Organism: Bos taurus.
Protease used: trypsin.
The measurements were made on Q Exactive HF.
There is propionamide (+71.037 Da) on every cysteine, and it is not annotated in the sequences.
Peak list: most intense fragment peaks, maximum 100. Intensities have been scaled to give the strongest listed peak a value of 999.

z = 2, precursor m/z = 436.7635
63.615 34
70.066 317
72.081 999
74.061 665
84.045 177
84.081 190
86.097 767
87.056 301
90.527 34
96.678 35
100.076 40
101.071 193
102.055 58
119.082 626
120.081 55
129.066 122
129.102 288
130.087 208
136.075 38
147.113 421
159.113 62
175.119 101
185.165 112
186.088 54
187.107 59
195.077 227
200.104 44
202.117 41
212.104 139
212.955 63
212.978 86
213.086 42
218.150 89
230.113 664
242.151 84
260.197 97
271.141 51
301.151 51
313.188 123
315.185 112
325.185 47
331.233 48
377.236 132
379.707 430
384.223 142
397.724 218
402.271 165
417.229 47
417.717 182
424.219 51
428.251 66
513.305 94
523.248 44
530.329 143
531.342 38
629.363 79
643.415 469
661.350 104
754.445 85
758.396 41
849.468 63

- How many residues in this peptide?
  8 residues in total.

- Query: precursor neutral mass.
  Applying (m/z − 1.00728) × 2 yields 871.512 Da.

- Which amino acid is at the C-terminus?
  The residue is lysine (K).

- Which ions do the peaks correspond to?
  147.113,y1 +K
260.197,y2 +I
331.233,y3 +A
402.271,y4 +A
530.329,y5 +Q
643.415,y6 +L
230.113,b2 +TQ
129.102,y1-H2O
130.087,y1-NH3
513.305,y5-NH3
754.445,y7-NH3
212.104,b2-H2O
213.086,b2-NH3
325.185,b3-H2O
74.061,a1
202.117,a2
428.251,precursor-NH3²⁺
271.141,internal QAA
313.188,internal LQA
384.223,internal LQAA
84.045,Imm-Q-NH3
84.081,Imm-K-NH3
86.097,Imm-L/I
101.071,Imm-Q

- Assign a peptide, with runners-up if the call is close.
  TQLQAAIK
Reliability: 99%

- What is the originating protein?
  ADP-ribosyltransferase 4 (SMCO3, E1BAP9), residues 186 to 193.

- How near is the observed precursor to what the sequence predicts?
  A theoretical m/z of 436.7636 puts the error at -0.3 ppm.

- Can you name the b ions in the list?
  b2.

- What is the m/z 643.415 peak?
  The peak at m/z 643.415 is assigned to y6, which represents the last 6 residues (LQAAIK), charge 1+.